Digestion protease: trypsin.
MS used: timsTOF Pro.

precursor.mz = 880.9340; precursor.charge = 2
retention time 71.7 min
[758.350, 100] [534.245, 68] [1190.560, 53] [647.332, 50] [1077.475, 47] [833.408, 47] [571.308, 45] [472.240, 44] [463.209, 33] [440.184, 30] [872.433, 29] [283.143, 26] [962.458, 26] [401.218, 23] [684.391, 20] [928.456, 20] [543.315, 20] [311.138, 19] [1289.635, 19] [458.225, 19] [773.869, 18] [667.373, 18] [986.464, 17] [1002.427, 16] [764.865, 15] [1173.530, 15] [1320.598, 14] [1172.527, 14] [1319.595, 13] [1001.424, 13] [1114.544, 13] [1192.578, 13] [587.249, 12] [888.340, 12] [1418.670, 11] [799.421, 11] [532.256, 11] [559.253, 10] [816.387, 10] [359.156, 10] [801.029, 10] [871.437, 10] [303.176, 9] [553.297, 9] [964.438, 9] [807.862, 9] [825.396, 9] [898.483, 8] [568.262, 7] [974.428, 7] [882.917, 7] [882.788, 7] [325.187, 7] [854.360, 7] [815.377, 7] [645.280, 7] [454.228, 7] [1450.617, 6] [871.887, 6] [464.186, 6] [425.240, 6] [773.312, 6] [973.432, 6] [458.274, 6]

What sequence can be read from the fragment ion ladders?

Precursor m/z 880.9340, charge 2+, neutral mass 1759.853 Da.

y ions read from the C-terminal end; the starting point is water plus a proton (19.018):
y2 303.176: +284.158 = a gap consistent with Q + R
y3 463.209: +160.033 = C(+57.02)
y4 534.245: +71.036 = A
y5 647.332: +113.087 = L/I
y6 833.408: +186.076 = W
y7 962.458: +129.050 = E
y8 1077.475: +115.017 = D
y9 1190.560: +113.085 = L/I
y10 1289.635: +99.075 = V
y11 1418.670: +129.035 = E
From: last y ion; to: whole peptide (MH+); difference: 342.19 = a gap consistent with R + W

b series, N-terminal end first, starting from the mass of a proton (1.007):
b? 472.240: +471.233 = a gap that this step does not resolve
b? 571.308: +99.068 = V
b? 684.391: +113.083 = L/I
b? 799.421: +115.030 = D
b? 928.456: +129.035 = E
b? 1114.544: +186.088 = W

These singly charged ions give only part of the sequence: [gap 342.19]EVLDEWLAC[Carbamidomethyl][gap 284.158]. Mass does not tell L from I, so L stands for either.

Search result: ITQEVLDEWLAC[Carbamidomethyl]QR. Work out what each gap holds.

ITQ accounts for the 342.19 gap (calc. 342.190).
QR accounts for the 284.158 gap (calc. 284.160).
Its calculated mass is 1759.856 Da, and the precursor gives 1759.853.

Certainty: 99%
Fragment ions: 303.176 y2, 325.187 b3-H2O, 359.156 int TQE, 454.228 b4-H2O, 458.225 int TQEV, 463.209 y3, 472.240 b4, 534.245 y4, 543.315 a5, 553.297 b5-H2O, 571.308 b5, 647.332 y5, 667.373 b6-NH3, 684.391 b6, 764.865 y12-H2O++, 773.869 y12++, 799.421 b7, 816.387 y6-NH3, 833.408 y6, 928.456 b8, 962.458 y7, 1077.475 y8, 1114.544 b9, 1173.530 y9-NH3, 1190.560 y9, 1289.635 y10, 1418.670 y11
Further peaks fit a co-eluting peptide: FYEFGEDIPEMPER (2+), giving 311.138 b2, 440.184 b3, 532.256 y4, 587.249 b4, 758.350 y6, 773.312 b6, 871.437 y7, 888.340 b7, 986.464 y8, 1001.424 b8, 1172.527 y10, 1319.595 y11